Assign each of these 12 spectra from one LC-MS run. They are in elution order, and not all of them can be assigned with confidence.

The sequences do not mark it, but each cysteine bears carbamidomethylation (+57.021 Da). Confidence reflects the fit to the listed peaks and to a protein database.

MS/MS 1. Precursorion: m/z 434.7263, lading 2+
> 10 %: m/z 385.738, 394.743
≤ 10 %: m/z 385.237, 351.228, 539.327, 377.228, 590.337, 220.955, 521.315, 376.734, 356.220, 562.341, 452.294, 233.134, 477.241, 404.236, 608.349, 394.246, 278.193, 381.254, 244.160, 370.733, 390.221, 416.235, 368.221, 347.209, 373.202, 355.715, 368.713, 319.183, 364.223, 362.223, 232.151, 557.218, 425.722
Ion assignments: y_3+ +SLR(+6.02) 381.254, y_4+ +A 452.294, y_5+ +S 539.327, y_6++ +R(+6.02) 351.228, y_3-NH3+ 364.223, y_5-H2O+ 521.315, b_2-H3PO4+ 232.151, b_3-H3PO4+ 319.183, b_4-H3PO4+ 390.221, b_5-H2O+ 557.218, b_6-H3PO4+ 590.337, p-H3PO4++ 385.738, p-H2O++ 425.722
Suggested sequence: S(+79.97)R(+6.02)SASLR(+6.02), strong
PTMs: phosphorylation on S1, a heavy SILAC label on R2 and a heavy SILAC label on R7
Elemental formula: C18[13C]12H58N13O14P
Theoretical neutral mass: 867.4366 Da
Matched intensity: 65%
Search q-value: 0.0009

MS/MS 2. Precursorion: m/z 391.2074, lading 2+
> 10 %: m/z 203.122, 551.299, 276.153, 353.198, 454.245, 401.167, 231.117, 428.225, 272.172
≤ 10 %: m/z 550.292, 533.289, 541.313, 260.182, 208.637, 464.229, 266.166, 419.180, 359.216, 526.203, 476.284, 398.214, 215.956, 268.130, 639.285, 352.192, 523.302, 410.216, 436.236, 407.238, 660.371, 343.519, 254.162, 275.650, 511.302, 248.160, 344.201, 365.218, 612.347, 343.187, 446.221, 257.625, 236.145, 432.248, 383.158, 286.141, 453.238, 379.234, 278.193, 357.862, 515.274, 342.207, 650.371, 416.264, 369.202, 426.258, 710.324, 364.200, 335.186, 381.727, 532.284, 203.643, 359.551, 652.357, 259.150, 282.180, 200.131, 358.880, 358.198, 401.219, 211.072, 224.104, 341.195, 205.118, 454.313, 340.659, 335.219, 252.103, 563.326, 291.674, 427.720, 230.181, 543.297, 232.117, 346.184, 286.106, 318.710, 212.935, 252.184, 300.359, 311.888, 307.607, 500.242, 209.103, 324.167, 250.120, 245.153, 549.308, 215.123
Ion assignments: y_2+ +DK(+4.03) 266.166, y_3+ +S 353.198, y_4+ +T 454.245, y_5+ +P 551.299, y_5++ 276.153, y_6+ +V 650.371, b_2+ +MV 231.117, y_3-H2O+ 335.186, y_4-H2O+ 436.236, y_5-H2O+ 533.289, a_2+ 203.122, int(PTS-H2O) 268.130, int(PTS) 286.141, int(PTSD) 401.167
Suggested sequence: MVPTSDK(+4.03), very strong
PTMs: a SILAC label on K7
Elemental formula: C32H52[2H]4N8O12S
Theoretical neutral mass: 780.3989 Da
Matched intensity: 56%
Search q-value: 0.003

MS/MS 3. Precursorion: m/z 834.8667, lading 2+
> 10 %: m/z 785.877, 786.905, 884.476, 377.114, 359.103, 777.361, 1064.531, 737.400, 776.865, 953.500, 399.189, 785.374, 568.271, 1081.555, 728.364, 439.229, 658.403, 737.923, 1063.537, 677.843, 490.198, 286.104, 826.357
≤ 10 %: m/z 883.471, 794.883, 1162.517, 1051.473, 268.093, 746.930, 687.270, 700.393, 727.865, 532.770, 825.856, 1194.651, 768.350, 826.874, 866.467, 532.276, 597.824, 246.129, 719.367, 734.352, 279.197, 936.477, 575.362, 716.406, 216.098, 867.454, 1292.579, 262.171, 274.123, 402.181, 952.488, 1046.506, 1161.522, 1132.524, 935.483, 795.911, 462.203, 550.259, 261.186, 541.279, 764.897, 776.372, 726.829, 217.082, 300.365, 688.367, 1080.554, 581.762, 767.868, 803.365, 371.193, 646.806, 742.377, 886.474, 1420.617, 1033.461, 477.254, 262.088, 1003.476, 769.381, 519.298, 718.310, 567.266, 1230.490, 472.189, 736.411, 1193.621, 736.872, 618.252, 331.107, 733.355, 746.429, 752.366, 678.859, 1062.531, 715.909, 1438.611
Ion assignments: y_2+ +QK(+4.03) 279.197, y_3+ +C 439.229, y_4+ +E 568.271, y_5+ +K(+4.03) 700.393, y_7+ +PS 884.476, y_8+ +S(+79.97) 1051.473, y_10++ +IQ 646.806, y_11++ +C 726.829, b_2+ +DT 217.082, b_3+ +C 377.114, b_4+ +I 490.198, b_5+ +Q 618.252, y_2-H2O+ 261.186, y_2-NH3+ 262.171, y_4-H2O+ 550.259, y_7-H2O+ 866.467, y_7-NH3+ 867.454, y_8-H3PO4+ 953.500, y_8-H2O+ 1033.461, y_8-H3PO4++ 477.254, y_9-H3PO4+ 1081.555, y_9-H2O+ 1161.522, y_9-NH3+ 1162.517, y_9-H3PO4++ 541.279, y_9-NH3++ 581.762, y_10-H3PO4+ 1194.651, y_10-H3PO4++ 597.824, y_11-H3PO4++ 677.843, y_11-NH3++ 718.310, y_12-H3PO4++ 728.364, y_12-H2O++ 768.350, b_3-H2O+ 359.103, b_4-H2O+ 472.189, b_9-H3PO4+ 1003.476, b_10-H3PO4+ 1132.524, b_12-H3PO4+ 1420.617, a_4+ 462.203, p-H3PO4++ 785.877, p-H2O++ 825.856, p-NH3++ 826.357, int(CI-CO) 246.129, int(TC) 262.088, int(CI) 274.123, int(CIQ) 402.181
Suggested sequence: DTCIQS(+79.97)PSK(+4.03)ECQK(+4.03), very strong
PTMs: phosphorylation on S6, a SILAC label on K9 and a SILAC label on K13
Elemental formula: C62H98[2H]8N19O28PS2
Theoretical neutral mass: 1667.7136 Da
Matched intensity: 53%
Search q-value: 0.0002

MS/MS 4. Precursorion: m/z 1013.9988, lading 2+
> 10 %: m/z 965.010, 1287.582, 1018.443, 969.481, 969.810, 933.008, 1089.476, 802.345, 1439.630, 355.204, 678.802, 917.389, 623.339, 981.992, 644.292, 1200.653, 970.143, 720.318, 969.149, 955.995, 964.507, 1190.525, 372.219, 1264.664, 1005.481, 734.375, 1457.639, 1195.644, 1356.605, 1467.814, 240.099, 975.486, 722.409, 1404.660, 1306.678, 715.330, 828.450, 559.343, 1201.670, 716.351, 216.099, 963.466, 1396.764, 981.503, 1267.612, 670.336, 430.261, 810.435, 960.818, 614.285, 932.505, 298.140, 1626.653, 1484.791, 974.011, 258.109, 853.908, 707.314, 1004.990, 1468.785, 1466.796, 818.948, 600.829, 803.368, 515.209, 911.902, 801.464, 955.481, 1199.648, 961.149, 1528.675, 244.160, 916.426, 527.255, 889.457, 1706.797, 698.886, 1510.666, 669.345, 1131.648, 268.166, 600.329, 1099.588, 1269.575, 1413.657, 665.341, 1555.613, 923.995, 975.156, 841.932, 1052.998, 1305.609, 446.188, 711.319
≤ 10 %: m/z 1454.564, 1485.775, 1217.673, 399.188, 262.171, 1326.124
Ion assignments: y_5+ 623.339, y_6+ +V 722.409, y_10+ 1195.644, y_14++ 841.932, b_2+ +NT 216.099, b_4+ +ET 446.188, b_6+ +SK(+4.03) 665.341, b_12+ 1404.660, y_2-H2O+ 262.171, y_5-CH4SO+ 559.343, y_10-CH4SO+ 1131.648, y_11-H3PO4+ 1264.664, b_5-H2O+ 515.209, b_7-H3PO4+ 734.375, b_11-H2O+ 1287.582, b_11-H2O++ 644.292, b_12-H3PO4+ 1306.678, p-H3PO4++ 965.010, p-CH4SO++ 981.992, p-H2O++ 1004.990, p-NH3++ 1005.481
Suggested sequence: NTETSK(+4.03)S(+79.97)PEK(+4.03)DVPM(+15.99)VEK(+4.03), very strong
PTMs: a SILAC label on K6, phosphorylation on S7, a SILAC label on K10, oxidation on M14 and a SILAC label on K17
Elemental formula: C80H124[2H]12N21O35PS
Theoretical neutral mass: 2025.9719 Da
Matched intensity: 27%
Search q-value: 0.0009

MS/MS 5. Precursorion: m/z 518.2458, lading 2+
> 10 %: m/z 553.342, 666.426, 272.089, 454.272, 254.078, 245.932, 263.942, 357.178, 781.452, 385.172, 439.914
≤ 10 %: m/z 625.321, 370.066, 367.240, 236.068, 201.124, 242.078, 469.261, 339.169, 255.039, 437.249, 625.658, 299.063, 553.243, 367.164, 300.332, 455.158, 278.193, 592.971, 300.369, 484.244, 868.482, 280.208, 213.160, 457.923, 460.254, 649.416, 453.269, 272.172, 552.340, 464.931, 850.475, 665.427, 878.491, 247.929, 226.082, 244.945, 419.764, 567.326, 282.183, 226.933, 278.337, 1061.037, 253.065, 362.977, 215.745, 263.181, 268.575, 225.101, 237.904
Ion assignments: y_2+ +VR(+6.02) 280.208, y_3+ +S 367.240, y_4+ +S 454.272, y_5+ +V 553.342, y_6+ +I 666.426, y_7+ +D 781.452, y_8+ +S 868.482, b_2+ +S(+79.97)S 255.039, b_3+ +D 370.066, y_2-NH3+ 263.181, y_4-NH3+ 437.249, y_8-H2O+ 850.475, b_3-H3PO4+ 272.089, b_4-H3PO4+ 385.172, b_5-H3PO4+ 484.244, p-H3PO4++ 469.261, int(IV) 213.160
Suggested sequence: S(+79.97)SDIVSSVR(+6.02), strong; else SS(+79.97)DIVSSVR(+6.02), very weak
PTMs: phosphorylation on S1 and a heavy SILAC label on R9
Elemental formula: C32[13C]6H69N12O19P
Theoretical neutral mass: 1034.4741 Da
Matched intensity: 63%
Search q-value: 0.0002

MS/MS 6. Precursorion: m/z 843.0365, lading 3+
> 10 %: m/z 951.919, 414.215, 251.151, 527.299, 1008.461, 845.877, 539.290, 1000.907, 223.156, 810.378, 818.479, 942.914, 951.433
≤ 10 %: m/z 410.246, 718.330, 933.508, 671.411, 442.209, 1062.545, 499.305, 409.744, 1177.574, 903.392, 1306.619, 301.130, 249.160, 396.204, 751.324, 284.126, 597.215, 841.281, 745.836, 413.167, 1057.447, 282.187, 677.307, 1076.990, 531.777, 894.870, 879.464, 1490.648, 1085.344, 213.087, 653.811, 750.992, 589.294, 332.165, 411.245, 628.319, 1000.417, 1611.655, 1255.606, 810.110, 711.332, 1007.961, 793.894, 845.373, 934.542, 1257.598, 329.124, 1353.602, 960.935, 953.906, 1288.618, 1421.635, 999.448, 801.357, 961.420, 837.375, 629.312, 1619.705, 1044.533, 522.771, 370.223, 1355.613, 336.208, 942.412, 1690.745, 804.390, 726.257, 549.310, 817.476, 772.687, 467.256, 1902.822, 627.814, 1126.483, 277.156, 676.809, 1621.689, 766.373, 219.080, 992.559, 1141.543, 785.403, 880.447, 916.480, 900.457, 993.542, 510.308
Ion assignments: y_2+ +TR(+6.02) 282.187, y_3+ +Q 410.246, y_4+ +E 539.290, y_5+ +K(+4.03) 671.411, y_5++ 336.208, y_6+ +F 818.479, y_6++ 409.744, y_7+ +D 933.508, y_7++ 467.256, y_8+ +E 1062.545, y_8++ 531.777, y_9+ +D 1177.574, y_9++ 589.294, y_10+ +E 1306.619, y_10++ 653.811, y_11+ +D 1421.635, y_11++ 711.332, y_14++ +AES(+79.97) 894.870, y_16++ +PD 1000.907, y_17++ +L 1057.447, y_18+++ +H 750.992, b_2+ +IY 277.156, b_3+ +H 414.215, b_4+ +L 527.299, y_7-NH3+ 916.480, y_8-H2O+ 1044.533, y_8-H2O++ 522.771, y_10-H2O+ 1288.618, y_12-H3PO4++ 745.836, y_13-H3PO4+ 1619.705, y_14-H3PO4+ 1690.745, y_14-H3PO4++ 845.877, y_15-H3PO4++ 903.392, y_16-H3PO4+ 1902.822, y_16-H3PO4++ 951.919, y_18-H3PO4++ 1076.990, b_3-H2O+ 396.204, b_14-H3PO4+ 1611.655, a_2+ 249.160, a_4+ 499.305, p-H3PO4+++ 810.378, int(PD) 213.087, int(HL-CO) 223.156, int(HL) 251.151, int(PDA) 284.126, int(YH) 301.130, int(PDAE) 413.167, y_18+++ isotope 751.324
Suggested sequence: IYHLPDAES(+79.97)DEDEDFK(+4.03)EQTR(+6.02), very strong
PTMs: phosphorylation on S9, a SILAC label on K16 and a heavy SILAC label on R20
Elemental formula: C98[13C]6H150[2H]4N27O44P
Theoretical neutral mass: 2526.0833 Da
Matched intensity: 75%
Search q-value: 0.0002

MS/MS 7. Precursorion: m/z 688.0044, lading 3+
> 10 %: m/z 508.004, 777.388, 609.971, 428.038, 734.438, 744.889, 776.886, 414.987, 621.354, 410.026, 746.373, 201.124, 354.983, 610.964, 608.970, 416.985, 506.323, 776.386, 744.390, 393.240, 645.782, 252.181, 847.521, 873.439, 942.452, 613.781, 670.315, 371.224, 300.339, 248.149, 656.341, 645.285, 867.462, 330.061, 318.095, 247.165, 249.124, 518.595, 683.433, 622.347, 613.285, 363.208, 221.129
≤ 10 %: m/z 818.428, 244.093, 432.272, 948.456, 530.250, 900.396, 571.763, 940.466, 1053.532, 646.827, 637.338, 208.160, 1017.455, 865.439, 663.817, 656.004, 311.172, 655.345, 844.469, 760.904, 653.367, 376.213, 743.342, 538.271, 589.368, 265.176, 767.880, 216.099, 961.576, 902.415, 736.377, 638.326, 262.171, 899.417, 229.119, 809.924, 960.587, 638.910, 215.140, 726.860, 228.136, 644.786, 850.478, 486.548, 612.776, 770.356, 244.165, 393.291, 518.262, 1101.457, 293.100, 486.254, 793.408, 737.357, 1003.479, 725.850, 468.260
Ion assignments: y_3+ +NQK(+4.03) 393.240, y_4+ +L 506.323, y_5+ +D 621.354, y_6+ +L 734.438, y_7+ +L 847.521, y_8+ +N 961.576, b_2+ +SL 201.124, b_9+ 1101.457, y_2-NH3+ 262.171, y_3-NH3+ 376.213, y_13-H3PO4++ 760.904, y_14-H3PO4++ 818.428, b_3-H2O+ 311.172, b_9-H3PO4+ 1003.479, p-H3PO4+++ 655.345
Suggested sequence: SLQDDS(+79.97)K(+4.03)NENLLDLNQK(+4.03), very strong
PTMs: phosphorylation on S6, a SILAC label on K7 and a SILAC label on K17
Elemental formula: C81H129[2H]8N24O36P
Theoretical neutral mass: 2060.9867 Da
Matched intensity: 16%
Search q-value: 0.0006

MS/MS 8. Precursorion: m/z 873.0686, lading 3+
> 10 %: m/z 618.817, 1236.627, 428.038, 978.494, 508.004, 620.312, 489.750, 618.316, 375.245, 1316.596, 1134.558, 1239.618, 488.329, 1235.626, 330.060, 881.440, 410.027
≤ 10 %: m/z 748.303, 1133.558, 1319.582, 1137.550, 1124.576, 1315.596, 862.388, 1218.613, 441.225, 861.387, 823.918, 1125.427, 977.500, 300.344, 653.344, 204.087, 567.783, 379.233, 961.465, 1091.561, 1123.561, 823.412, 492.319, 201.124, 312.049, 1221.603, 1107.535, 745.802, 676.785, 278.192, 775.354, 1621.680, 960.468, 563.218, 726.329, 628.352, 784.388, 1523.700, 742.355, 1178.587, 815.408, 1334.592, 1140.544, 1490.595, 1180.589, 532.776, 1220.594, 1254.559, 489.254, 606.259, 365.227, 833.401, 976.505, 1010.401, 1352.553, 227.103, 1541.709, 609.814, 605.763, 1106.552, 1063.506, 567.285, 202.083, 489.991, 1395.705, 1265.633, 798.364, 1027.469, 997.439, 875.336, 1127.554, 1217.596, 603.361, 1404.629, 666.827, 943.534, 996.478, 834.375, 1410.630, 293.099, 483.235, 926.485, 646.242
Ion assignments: y_5+ 653.344, y_6+ +M 784.388, y_7+ +P 881.440, y_7++ 441.225, y_8+ +P 978.494, y_8++ 489.750, y_11+ +SSL 1265.633, b_2+ +LS 201.124, b_9+ 1010.401, b_10+ +D 1125.427, b_10++ 563.218, b_12+ +IN 1352.553, b_12++ 676.785, y_8-NH3+ 961.465, b_11-H3PO4+ 1140.544, b_15-H2O+ 1621.680
Suggested sequence: LSYPS(+79.97)HSSADINSSLPPMSTFHR(+6.02), weak; else LSYPSHS(+79.97)SADINSSLPPMSTFHR(+6.02), very weak; else LSYPSHSS(+79.97)ADINSSLPPMSTFHR(+6.02), very weak; else LS(+79.97)YPSHSSADINSSLPPMSTFHR(+6.02), very weak

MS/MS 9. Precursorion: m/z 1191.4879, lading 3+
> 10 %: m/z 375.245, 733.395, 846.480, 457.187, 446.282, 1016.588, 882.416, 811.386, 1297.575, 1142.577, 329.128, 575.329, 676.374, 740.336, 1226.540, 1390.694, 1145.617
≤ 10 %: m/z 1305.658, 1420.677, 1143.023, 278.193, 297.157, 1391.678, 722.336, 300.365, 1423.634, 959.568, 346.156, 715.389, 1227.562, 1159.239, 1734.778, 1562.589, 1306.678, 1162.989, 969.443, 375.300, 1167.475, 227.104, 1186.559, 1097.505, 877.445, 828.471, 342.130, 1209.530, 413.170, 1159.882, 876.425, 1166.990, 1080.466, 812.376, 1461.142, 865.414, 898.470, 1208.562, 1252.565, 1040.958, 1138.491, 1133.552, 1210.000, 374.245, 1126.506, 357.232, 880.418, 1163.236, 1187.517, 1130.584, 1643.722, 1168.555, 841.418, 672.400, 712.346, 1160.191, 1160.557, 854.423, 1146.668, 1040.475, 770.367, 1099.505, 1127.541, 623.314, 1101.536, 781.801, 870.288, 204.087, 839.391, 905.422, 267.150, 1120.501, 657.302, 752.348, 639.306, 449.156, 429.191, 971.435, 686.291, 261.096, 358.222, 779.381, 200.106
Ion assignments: y_2+ +PR(+6.02) 278.193, y_3+ +P 375.245, y_4+ +A 446.282, y_5+ +E 575.329, y_6+ +T 676.374, y_7+ +G 733.395, y_8+ +L 846.480, y_9+ +L 959.568, y_10+ +G 1016.588, y_11+ +E 1145.617, y_12+ +C 1305.658, y_13+ +D 1420.677, b_3+ +CPA 329.128, b_4+ +Q 457.187, b_7+ +PSV 740.336, b_8+ +A 811.386, b_9+ +A 882.416, b_10+ +S 969.443, b_11+ +Q 1097.505, b_12+ +E 1226.540, b_13+ +A 1297.575, y_3-H2O+ 357.232, y_3-NH3+ 358.222, y_7-H2O+ 715.389, y_8-H2O+ 828.471, y_28-H3PO4++ 1461.142, b_7-H2O+ 722.336, b_11-NH3+ 1080.466, b_12-NH3+ 1209.530, b_15-H3PO4+ 1423.634, b_17-H3PO4+ 1643.722, a_4+ 429.191, a_7+ 712.346, a_9+ 854.423, int(PAQ) 297.157
Suggested sequence: CPAQPSVAASQEAGS(+79.97)GYDS(+79.97)EDCEGLLGTEAPPR(+6.02), moderate; else CPAQPSVAASQEAGSGY(+79.97)DS(+79.97)EDCEGLLGTEAPPR(+6.02), very weak; else CPAQPSVAASQEAGS(+79.97)GY(+79.97)DSEDCEGLLGTEAPPR(+6.02), very weak

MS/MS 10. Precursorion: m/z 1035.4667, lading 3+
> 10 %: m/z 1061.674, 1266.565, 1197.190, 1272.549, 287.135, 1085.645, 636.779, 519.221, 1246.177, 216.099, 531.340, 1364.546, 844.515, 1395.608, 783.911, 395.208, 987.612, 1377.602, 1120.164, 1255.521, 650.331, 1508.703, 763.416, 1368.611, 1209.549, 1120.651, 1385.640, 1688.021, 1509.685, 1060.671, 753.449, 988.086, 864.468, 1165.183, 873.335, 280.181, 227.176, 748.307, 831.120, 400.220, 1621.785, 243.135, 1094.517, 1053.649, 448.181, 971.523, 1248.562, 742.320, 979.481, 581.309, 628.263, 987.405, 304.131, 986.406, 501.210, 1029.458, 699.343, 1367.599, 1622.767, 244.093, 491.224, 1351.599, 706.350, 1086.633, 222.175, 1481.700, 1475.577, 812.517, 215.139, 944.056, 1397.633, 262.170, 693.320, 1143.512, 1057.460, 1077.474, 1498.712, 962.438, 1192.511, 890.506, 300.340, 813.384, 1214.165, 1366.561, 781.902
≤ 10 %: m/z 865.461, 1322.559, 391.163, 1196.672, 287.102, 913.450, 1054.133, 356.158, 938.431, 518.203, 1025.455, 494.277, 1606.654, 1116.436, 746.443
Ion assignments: y_2+ +EK(+4.03) 280.181, y_3+ +D 395.208, y_4+ +V 494.277, y_5+ +S 581.309, y_6+ +S(+79.97) 748.307, y_8+ +TL 962.438, y_9+ +D 1077.474, y_12+ +GDD 1364.546, y_14+ +LE 1606.654, b_2+ +SQ 216.099, b_3+ +A 287.135, b_4+ +L 400.220, b_7+ +GNQ 699.343, b_8+ +N 813.384, b_10+ +SE 1029.458, b_11+ +N 1143.512, b_12+ +E 1272.549, b_13+ +I 1385.640, b_14+ +L 1498.712, y_2-H2O+ 262.170, y_6-H3PO4+ 650.331, y_7-H3PO4+ 763.416, y_8-H3PO4+ 864.468, y_9-H3PO4+ 979.481, y_10-H3PO4+ 1094.517, y_11-H3PO4+ 1209.549, y_12-H3PO4+ 1266.565, y_13-H3PO4+ 1395.608, y_13-H2O+ 1475.577, y_14-H3PO4+ 1508.703, y_15-H3PO4+ 1621.785, b_12-NH3+ 1255.521, b_13-NH3+ 1368.611, b_14-NH3+ 1481.700
Suggested sequence: SQALGNQNSENEILLEGDDDTLS(+79.97)SVDEK(+4.03), very strong
PTMs: phosphorylation on S23 and a SILAC label on K28
Elemental formula: C122H195[2H]4N34O58P
Theoretical neutral mass: 3103.3656 Da
Matched intensity: 38%
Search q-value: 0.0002

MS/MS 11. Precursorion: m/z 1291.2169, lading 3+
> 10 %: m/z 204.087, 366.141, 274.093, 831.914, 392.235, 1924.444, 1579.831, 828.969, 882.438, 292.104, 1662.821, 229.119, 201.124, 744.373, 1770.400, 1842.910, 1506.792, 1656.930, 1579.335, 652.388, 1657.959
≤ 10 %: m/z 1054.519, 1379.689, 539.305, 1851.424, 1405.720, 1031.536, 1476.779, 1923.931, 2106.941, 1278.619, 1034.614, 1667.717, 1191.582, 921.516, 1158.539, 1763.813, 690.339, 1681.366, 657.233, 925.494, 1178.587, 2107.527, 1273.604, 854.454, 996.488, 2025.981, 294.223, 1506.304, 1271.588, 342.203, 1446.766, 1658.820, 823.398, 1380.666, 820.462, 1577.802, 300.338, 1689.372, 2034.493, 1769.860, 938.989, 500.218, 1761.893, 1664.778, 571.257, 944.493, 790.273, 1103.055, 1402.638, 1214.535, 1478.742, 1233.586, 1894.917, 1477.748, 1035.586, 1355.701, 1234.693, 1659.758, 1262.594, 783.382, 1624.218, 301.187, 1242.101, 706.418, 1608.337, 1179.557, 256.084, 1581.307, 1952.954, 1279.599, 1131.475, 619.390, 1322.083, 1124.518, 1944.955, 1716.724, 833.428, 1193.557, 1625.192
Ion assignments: y_3+ +PNR(+6.02) 392.235, y_4+ +F 539.305, y_5+ +L 652.388, y_7+ +SD 854.454, y_8+ +A 925.494, y_9+ +E 1054.519, y_10+ +H 1191.582, y_11+ +S 1278.619, y_12+ +T 1379.689, y_12++ 690.339, y_13+ +V 1478.742, y_14++ +S 783.382, y_15+ +P 1662.821, y_15++ 831.914, y_16++ +T 882.438, y_17++ +L 938.989, y_18++ +D 996.488, b_2+ +DL 229.119, b_3+ +L 342.203, b_10+ 1131.475, y_15-NH3++ 823.398, y_23-H3PO4++ 1271.588, y_24-H3PO4++ 1322.083, y_31-H3PO4++ 1716.724, a_2+ 201.124
Suggested sequence: DLLSGEEEEETQS(+79.97)S(+79.97)ADDLTPSVTSHEASDLFPNR(+6.02), very weak; else DLLSGEEEEET(+79.97)QS(+79.97)SADDLTPSVTSHEASDLFPNR(+6.02), very weak; else DLLSGEEEEET(+79.97)QSS(+79.97)ADDLTPSVTSHEASDLFPNR(+6.02), very weak; else DLLS(+79.97)GEEEEETQS(+79.97)SADDLTPSVTSHEASDLFPNR(+6.02), very weak

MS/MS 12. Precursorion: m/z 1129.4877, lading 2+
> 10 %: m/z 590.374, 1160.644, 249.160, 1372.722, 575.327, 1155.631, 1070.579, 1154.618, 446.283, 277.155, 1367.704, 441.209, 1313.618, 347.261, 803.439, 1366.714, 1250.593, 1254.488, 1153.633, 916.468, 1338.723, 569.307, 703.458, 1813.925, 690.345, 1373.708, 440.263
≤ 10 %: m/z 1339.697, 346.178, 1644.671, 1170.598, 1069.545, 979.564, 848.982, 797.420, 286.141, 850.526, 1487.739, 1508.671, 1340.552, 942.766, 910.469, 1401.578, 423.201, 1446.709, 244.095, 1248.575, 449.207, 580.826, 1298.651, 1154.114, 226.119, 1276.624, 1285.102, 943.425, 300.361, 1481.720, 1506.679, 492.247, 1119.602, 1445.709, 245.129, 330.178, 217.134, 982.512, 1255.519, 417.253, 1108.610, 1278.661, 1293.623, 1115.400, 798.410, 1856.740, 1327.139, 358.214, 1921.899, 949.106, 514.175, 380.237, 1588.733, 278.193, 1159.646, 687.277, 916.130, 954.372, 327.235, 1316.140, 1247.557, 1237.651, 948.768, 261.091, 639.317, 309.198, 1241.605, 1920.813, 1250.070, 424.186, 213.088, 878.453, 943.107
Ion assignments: y_2+ +QR(+6.02) 309.198, y_3+ +A 380.237, y_5+ +PL 590.374, y_6+ +I 703.458, y_7+ +F 850.526, y_8+ +E 979.564, y_9+ +E 1108.610, y_10+ +E 1237.651, y_12+ +ED 1481.720
Suggested sequence: LLSS(+79.97)ES(+79.97)EDEEEFIPLAQR(+6.02), weak; else LLS(+79.97)SES(+79.97)EDEEEFIPLAQR(+6.02), very weak; else LLS(+79.97)S(+79.97)ESEDEEEFIPLAQR(+6.02), very weak

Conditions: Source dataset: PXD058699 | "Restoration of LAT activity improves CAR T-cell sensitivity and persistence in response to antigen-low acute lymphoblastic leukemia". Species: Homo sapiens. The sample: strain: Jurkat (CD22BBz CAR clone) co-incubated with NALM6; material: cells; time: 15 min co-incubation; extract: phosphopeptides (TiO2 and Fe-NTA enrichment); fraction: high pH fraction 11. The sample was digested using trypsin. Acquired on Q Exactive HF-X with HCD.